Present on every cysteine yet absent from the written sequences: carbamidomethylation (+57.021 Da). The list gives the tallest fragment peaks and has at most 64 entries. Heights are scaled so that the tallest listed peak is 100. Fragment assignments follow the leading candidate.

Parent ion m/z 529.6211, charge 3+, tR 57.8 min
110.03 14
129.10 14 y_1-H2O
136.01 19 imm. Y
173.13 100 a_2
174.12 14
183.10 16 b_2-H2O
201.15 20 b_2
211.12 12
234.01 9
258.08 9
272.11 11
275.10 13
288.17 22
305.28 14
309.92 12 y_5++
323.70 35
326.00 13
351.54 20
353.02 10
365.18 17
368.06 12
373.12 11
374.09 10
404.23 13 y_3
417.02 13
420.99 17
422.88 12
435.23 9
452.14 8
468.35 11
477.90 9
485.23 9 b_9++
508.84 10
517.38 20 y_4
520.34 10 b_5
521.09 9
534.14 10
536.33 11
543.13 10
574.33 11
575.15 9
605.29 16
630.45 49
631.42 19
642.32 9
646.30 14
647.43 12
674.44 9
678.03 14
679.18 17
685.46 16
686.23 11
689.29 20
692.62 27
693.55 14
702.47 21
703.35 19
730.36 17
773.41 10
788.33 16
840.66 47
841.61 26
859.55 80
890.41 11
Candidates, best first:
#1 VTTMSSAYKTLKEK: likely
Neutral mass: 1585.841 Da

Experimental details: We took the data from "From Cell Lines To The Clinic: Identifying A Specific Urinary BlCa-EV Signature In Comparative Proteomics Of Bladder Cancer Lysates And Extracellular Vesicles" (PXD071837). Species of origin: Homo sapiens. Digestion: trypsin. Instrument = Orbitrap Eclipse; fragmentation = HCD. MS2 resolution: low (0.5 m/z tolerance).